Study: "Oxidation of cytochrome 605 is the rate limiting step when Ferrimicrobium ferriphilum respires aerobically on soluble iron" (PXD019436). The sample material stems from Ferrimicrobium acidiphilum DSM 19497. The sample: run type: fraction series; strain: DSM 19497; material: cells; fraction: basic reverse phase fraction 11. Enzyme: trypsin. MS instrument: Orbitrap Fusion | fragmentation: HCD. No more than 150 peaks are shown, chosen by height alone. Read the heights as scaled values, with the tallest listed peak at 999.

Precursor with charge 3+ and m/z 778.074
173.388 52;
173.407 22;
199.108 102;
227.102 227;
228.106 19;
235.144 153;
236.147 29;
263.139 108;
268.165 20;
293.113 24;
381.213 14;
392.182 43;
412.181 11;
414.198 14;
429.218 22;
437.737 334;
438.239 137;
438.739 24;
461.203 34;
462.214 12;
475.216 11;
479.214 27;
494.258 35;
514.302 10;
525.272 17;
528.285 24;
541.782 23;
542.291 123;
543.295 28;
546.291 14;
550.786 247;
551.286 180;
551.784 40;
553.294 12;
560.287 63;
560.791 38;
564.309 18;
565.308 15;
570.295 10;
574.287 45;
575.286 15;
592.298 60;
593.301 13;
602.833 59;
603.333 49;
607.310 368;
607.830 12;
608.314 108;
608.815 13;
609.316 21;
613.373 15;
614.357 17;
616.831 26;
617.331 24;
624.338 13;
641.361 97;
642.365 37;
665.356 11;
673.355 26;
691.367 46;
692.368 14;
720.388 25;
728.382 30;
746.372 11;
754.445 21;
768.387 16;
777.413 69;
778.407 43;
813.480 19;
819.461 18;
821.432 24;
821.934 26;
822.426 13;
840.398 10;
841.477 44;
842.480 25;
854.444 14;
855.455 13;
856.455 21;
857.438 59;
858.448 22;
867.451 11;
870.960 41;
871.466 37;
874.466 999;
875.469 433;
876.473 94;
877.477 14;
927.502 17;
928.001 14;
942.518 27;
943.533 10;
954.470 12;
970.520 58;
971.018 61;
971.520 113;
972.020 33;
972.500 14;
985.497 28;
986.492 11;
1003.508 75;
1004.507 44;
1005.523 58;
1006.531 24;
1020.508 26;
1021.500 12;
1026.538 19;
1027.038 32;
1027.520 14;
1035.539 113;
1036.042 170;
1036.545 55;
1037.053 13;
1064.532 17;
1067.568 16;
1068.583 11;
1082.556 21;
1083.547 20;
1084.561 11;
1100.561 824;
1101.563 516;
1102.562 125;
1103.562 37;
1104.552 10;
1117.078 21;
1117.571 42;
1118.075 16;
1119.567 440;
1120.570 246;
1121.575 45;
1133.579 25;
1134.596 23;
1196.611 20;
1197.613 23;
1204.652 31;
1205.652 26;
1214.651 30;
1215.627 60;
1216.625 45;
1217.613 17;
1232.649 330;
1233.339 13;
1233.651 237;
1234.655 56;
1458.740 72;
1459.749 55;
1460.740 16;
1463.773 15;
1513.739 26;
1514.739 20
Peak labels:
381.213 → y3 +SFK
607.310 → y5 +PE
720.388 → y6 +I
874.466 → y8 +PG
437.737 → y8^2
1003.508 → y9 +E
1100.561 → y10 +P
550.786 → y10^2
1513.739 → y14
821.432 → y15^2 +K
870.960 → y16^2 +V
927.502 → y17^2 +I
1035.539 → y19^2 +ES
1117.078 → y20^2 +Y
263.139 → b2 +VY
392.182 → b3 +E
479.214 → b4 +S
592.298 → b5 +I
691.367 → b6 +V
819.461 → b7 +K
1005.523 → b9 +GE
1119.567 → b10 +N
560.287 → b10^2
1232.649 → b11 +I
616.831 → b11^2
665.356 → b12^2 +P
1458.740 → b13 +E
856.455 → y8-H2O
857.438 → y8-NH3
985.497 → y9-H2O
1082.556 → y10-H2O
541.782 → y10-H2O^2
1196.611 → y11-NH3
1026.538 → y19-H2O^2
461.203 → b4-H2O
574.287 → b5-H2O
673.355 → b6-H2O
494.258 → b9-H2O^2
1214.651 → b11-H2O
1215.627 → b11-NH3
607.830 → b11-H2O^2
854.444 → b16-H2O^2
235.144 → a2
1204.652 → a11
199.108 → internal-PE-CO
227.102 → internal-PE
268.165 → internal-PGI
293.113 → internal-YE
414.198 → internal-GENI
228.106 → internal-PE iso1
236.147 → a2 iso1
438.239 → y8^2 iso1
438.739 → y8^2 iso2
551.286 → y10^2 iso1
551.784 → y10^2 iso2
560.791 → b10^2 iso1
575.286 → b5-H2O iso1
593.301 → b5 iso1
608.314 → y5 iso1
609.316 → y5 iso2
617.331 → b11^2 iso1
692.368 → b6 iso1
821.934 → y15^2 iso1
858.448 → y8-NH3 iso1
871.466 → y16^2 iso1
875.469 → y8 iso1
876.473 → y8 iso2
877.477 → y8 iso3
928.001 → y17^2 iso1
1004.507 → y9 iso1
1006.531 → b9 iso1
1027.038 → y19-H2O^2 iso1
1036.042 → y19^2 iso1
1036.545 → y19^2 iso2
1037.053 → y19^2 iso3
1101.563 → y10 iso1
1102.562 → y10 iso2
1103.562 → y10 iso3
1117.571 → y20^2 iso1
1118.075 → y20^2 iso2
1120.570 → b10 iso1
1121.575 → b10 iso2
1197.613 → y11-NH3 iso1
1205.652 → a11 iso1
1216.625 → b11-NH3 iso1
1233.651 → b11 iso1
1234.655 → b11 iso2
1459.749 → b13 iso1
1460.740 → b13 iso2
1514.739 → y14 iso1
Call: VYESIVKGENIPEPGIPESFK
Posterior probability: 0.99
Mods: none; Calculated mass: 2331.1998 Da; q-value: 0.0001; Protein match: DNA-directed RNA polymerase subunit beta (rpoB, A0A0D8FWV3); Residues: 1101-1121; Measured neutral mass: 2331.200 Da; Order not shown by the fragments: G8-E9, P14-G15, P17-E18, S19-K21